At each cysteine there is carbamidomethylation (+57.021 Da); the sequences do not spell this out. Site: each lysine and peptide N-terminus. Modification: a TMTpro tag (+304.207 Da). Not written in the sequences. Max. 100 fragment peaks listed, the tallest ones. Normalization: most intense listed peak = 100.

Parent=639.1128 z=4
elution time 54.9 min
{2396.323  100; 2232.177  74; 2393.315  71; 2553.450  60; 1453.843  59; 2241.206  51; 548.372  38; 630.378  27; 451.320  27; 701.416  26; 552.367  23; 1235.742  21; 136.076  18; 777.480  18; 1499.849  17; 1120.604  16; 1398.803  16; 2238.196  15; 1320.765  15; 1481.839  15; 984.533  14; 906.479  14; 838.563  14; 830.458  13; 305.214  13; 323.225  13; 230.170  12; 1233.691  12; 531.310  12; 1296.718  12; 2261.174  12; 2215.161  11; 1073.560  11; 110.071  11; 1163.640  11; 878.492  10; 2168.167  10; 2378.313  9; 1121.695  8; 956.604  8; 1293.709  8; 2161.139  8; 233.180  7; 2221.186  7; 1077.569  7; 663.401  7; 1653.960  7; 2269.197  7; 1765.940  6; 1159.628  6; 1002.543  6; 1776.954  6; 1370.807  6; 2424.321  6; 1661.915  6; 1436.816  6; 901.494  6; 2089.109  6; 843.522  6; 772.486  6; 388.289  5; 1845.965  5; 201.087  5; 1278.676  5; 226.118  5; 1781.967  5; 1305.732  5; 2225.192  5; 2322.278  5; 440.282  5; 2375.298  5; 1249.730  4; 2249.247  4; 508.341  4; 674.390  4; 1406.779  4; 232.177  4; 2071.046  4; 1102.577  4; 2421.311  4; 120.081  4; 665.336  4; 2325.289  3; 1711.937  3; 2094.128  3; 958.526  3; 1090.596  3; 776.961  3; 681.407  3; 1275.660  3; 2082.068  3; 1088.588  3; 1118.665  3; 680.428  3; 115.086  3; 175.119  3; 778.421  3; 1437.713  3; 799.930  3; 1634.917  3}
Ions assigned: 451.320 [y1 +K] | 552.367 [y2 +T] | 680.428 [y3 +Q] | 777.480 [y4 +P] | 838.563 [b2 +TK] | 1121.695 [b4 +PW] | 1235.742 [b5 +N] | 1398.803 [b6 +Y] | 1499.849 [b7 +T] | 1776.954 [b9 +YN] | 663.401 [y3-NH3] | 1481.839 [b7-H2O] | 1370.807 [a6] | 136.076 [Y immonium] | 305.214 [tag ion]
Peptide candidates:
1. TKPWNYTYNPQTK: 0.99
Molecular formula: C100[13C]21H184N22[15N]6O31
Explained intensity: 17%
Source protein: Glycogenin-1 (Gyg1, O08730)
Location: 217-229

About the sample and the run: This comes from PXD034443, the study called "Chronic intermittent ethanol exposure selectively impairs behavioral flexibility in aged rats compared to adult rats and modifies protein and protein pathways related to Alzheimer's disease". The origin of the sample is Rattus norvegicus. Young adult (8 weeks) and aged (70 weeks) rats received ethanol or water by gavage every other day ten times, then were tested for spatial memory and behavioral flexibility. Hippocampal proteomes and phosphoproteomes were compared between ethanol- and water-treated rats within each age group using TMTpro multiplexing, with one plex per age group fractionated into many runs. The sample: material: hippocampus; time: aged (70 weeks old at start); tmt mix: ethanol gavage and water gavage rats; fraction: 21. The protein sample was treated with trypsin for digestion. Tandem mass spectra were obtained on Q Exactive HF.